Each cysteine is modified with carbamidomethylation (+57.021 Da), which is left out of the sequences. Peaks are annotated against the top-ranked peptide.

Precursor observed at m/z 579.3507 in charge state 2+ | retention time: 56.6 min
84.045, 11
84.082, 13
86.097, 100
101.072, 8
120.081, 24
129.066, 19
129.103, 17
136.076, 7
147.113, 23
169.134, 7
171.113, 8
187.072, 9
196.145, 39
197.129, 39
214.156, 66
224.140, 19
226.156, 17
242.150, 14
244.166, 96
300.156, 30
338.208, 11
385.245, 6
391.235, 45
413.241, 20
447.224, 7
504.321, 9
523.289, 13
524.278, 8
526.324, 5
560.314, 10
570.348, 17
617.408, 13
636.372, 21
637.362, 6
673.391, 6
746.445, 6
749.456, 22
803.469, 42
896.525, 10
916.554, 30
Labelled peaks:
147.113,y1 +K
244.166,y2 +P
391.235,y3 +F
504.321,y4 +I
617.408,y5 +L
746.445,y6 +E
803.469,y7 +G
916.554,y8 +L
242.150,b2 +QI
129.103,y1-H2O
226.156,y2-H2O
224.140,b2-H2O
338.208,b3-NH3
523.289,b5-H2O
524.278,b5-NH3
636.372,b6-H2O
637.362,b6-NH3
749.456,b7-H2O
896.525,b8-H2O
101.072,a1
214.156,a2
570.348,parent-H2O 2+
171.113,int(LG)
187.072,int(GE)
300.156,int(LGE)
413.241,int(ILGE)
84.045,Imm-E-H2O
84.082,Imm-K-NH3
86.097,Imm-L/I
120.081,Imm-F
Match: QILGELIFPK, probability 0.99
Share of listed intensity explained: 84%; Bond coverage: 8 of 9; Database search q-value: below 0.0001; Source protein: Polyadenylate-binding protein (FUG_LOCUS728, A0A2H3G547); Species: Gibberella zeae; Order not fixed by the main ion series: Q1-I2

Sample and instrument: Species of origin: Fusarium graminearum. Digestion was done with trypsin. Instrument = Q Exactive.